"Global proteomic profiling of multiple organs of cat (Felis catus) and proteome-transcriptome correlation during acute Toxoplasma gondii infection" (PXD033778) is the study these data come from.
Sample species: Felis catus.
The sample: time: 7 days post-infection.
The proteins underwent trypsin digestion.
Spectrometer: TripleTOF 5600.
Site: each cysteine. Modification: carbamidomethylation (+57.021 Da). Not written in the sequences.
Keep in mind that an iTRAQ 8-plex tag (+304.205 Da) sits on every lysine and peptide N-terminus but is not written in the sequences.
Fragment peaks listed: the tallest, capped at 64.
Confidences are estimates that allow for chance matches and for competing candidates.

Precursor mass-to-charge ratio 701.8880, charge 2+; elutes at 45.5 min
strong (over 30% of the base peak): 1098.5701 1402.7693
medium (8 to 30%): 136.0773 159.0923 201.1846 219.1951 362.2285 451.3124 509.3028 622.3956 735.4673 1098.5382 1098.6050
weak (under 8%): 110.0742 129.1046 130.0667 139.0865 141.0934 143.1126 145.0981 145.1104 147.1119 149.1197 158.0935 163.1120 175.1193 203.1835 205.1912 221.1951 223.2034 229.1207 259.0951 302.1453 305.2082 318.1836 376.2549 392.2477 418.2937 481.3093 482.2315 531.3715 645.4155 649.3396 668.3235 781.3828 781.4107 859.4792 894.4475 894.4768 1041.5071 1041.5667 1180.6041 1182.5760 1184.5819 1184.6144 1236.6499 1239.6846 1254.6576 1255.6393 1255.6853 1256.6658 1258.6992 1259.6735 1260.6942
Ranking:
* GFLLWYSGR, high
Mods: only the fixed ones | Calculated monoisotopic mass: 1401.7712 Da | Mass error: -6.9 ppm | Protein match: Procollagen C-endopeptidase enhancer (PCOLCE, A0ABI7W876) | Species: Felis catus | Precursor neutral mass: 1401.761 Da
Peak identities:
136.0773 → immonium Y
158.0935 → y1-NH3
159.0923 → immonium W
175.1193 → y1
302.1453 → y3-NH3
362.2285 → b1
481.3093 → a2
482.2315 → y4
509.3028 → b2
622.3956 → b3
668.3235 → y5
735.4673 → b4
781.4107 → y6
894.4768 → y7
1041.5667 → y8